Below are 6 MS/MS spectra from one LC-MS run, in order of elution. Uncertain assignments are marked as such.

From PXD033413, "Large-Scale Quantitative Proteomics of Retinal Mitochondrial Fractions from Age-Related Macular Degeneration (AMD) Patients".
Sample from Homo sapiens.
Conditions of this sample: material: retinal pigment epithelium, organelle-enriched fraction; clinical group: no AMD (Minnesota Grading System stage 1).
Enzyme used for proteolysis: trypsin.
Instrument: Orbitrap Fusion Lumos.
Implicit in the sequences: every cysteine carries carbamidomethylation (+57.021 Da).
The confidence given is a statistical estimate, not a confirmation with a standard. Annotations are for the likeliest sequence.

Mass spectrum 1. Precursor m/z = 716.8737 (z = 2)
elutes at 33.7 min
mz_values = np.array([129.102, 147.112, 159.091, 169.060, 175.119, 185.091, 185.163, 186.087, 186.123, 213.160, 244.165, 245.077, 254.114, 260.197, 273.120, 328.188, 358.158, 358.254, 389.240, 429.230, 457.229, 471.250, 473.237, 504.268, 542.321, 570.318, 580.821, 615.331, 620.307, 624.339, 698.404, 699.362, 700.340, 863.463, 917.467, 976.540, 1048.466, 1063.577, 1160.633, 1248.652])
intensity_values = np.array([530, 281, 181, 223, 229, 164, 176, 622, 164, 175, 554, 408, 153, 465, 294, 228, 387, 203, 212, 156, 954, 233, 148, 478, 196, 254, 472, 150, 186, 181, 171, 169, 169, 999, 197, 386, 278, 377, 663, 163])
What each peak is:
mz,ion
129.102,y_1-H2O
147.112,y_1
169.060,b_2-NH3
185.091,internal SP
186.087,b_2
186.123,internal GK
244.165,y_2
273.120,b_3
580.821,y_11++
615.331,y_12-H2O++
624.339,y_12++
699.362,y_7-NH3
700.340,b_7-NH3
863.463,y_8
976.540,y_9
1063.577,y_10
1160.633,y_11
Matches:
1. ANSPSLFGTEGKPK (0.99)

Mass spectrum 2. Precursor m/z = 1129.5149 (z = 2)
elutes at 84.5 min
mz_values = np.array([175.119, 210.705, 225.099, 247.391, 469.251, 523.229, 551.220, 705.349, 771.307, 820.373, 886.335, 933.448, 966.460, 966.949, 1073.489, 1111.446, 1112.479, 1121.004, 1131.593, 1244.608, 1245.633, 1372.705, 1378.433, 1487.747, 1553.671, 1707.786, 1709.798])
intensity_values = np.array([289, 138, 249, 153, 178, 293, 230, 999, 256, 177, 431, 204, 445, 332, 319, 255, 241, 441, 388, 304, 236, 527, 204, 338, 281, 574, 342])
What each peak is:
mz,ion
175.119,y_1
225.099,internal SH
523.229,a_5
551.220,b_5
705.349,y_5
771.307,b_7
820.373,y_6
886.335,b_8
933.448,y_7
966.460,y_16++
1111.446,b_10-H2O
1121.004,precursor-NH3++
1244.608,y_10
1372.705,y_11
1487.747,y_12
1553.671,b_14
1707.786,y_14
Matches:
1. NPDSHGYDKDPVLDVWNMR (0.99)

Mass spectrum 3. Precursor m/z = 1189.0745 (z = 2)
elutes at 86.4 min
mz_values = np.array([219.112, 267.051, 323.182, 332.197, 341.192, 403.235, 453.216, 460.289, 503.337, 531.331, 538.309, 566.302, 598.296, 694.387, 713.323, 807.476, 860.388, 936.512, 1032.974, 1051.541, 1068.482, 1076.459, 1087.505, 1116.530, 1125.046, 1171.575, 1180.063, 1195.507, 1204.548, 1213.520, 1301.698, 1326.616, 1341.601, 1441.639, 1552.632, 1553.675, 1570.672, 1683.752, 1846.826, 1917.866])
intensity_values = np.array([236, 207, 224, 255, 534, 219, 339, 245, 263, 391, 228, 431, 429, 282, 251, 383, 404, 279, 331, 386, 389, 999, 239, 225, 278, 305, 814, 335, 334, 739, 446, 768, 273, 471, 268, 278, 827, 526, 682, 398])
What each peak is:
mz,ion
219.112,internal AF
323.182,y_3-H2O
332.197,internal LAF
341.192,y_3
403.235,internal LAFA
453.216,internal AFAY
460.289,b_4
503.337,a_5
531.331,b_5
598.296,y_5
694.387,b_6
713.323,y_6
807.476,b_7
860.388,y_7
936.512,b_8
1032.974,y_17++
1051.541,b_9
1068.482,y_18++
1076.459,y_9
1087.505,b_18++
1116.530,y_19-NH3++
1125.046,y_19++
1180.063,precursor-H2O++
1195.507,y_10-H2O
1213.520,y_10
1301.698,b_11
1326.616,y_11
1441.639,y_12
1553.675,y_13-NH3
1570.672,y_13
1683.752,y_14
1846.826,y_15
1917.866,y_16
Matches:
1. KLAFAYLEDLHSEFDEQHGK (0.99)

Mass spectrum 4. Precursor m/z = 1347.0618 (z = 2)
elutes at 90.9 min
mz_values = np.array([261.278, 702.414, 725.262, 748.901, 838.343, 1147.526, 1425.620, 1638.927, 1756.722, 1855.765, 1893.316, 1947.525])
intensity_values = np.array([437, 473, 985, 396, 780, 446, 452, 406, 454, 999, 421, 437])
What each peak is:
mz,ion
725.262,b_6
838.343,b_7
1147.526,y_9
1425.620,y_11
1756.722,y_14
1855.765,y_15
Matches:
1. GNDDHWIVDTDYDTYAVQYSCR (0.60)

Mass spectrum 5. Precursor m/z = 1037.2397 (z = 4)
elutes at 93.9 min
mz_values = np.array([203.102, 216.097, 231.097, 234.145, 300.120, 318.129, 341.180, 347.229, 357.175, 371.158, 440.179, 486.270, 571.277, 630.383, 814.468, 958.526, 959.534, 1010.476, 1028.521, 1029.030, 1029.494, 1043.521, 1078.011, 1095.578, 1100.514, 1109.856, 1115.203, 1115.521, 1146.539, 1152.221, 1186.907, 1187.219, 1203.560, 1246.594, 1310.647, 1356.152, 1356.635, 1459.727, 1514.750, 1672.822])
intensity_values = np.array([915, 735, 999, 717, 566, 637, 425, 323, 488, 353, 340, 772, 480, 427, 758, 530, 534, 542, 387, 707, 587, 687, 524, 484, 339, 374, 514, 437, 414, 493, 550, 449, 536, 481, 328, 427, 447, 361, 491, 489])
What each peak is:
mz,ion
203.102,a_2
216.097,internal SQ
231.097,b_2
234.145,y_2
300.120,b_3-H2O
318.129,b_3
347.229,y_3
371.158,b_4-H2O
571.277,b_6-H2O
630.383,y_6
814.468,y_8
958.526,y_10
959.534,y_10 isotope
1078.011,y_20++
1095.578,y_11
1100.514,b_11-H2O
1146.539,b_22++
1246.594,y_23++
Matches:
1. TESASLSQSQVNGFFASHLGDQTWQESQHGSPSPSVISK (0.90)

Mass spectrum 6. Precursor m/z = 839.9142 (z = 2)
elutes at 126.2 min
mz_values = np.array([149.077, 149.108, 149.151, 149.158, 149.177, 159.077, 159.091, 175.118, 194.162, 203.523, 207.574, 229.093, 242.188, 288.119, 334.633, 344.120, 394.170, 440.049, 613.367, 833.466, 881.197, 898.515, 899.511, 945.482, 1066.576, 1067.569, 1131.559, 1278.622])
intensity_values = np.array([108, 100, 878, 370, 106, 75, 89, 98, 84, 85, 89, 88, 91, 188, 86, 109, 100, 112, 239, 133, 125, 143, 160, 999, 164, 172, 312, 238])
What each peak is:
mz,ion
159.077,b_2
159.091,imm. W
175.118,y_1
288.119,b_3
945.482,y_9
1131.559,y_10
1278.622,y_11
Matches:
1. SAELFWPSMASLPSR (0.90)